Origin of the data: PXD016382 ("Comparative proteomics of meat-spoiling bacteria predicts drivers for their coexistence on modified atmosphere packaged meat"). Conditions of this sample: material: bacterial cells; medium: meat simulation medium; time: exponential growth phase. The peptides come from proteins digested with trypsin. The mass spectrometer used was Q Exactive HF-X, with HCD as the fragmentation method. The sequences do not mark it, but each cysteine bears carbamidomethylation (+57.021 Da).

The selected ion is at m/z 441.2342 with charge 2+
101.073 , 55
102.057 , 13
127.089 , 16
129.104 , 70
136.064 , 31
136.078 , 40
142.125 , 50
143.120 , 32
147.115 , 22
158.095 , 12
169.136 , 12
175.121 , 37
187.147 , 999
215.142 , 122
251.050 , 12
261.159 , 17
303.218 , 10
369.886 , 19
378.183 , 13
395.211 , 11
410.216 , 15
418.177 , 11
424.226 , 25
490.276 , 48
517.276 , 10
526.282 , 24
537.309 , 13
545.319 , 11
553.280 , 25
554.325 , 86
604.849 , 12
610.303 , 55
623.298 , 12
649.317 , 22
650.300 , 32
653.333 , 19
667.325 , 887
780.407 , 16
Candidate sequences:
#1 TIGGGTYGR	0.99
Modified residues: none
Elemental formula: C37H60N12O13
Monoisotopic mass: 880.4403 Da
Backbone bonds with an ion: 6 of 8
Neutral mass: 880.454 Da
Peak annotations: 175.121 [y1], 395.211 [y3], 553.280 [y5], 610.303 [y6], 667.325 [y7], 780.407 [y8], 215.142 [b2], 158.095 [y1-NH3], 378.183 [y3-NH3], 649.317 [y7-H2O], 650.300 [y7-NH3], 187.147 [a2], 136.078 [Y immonium]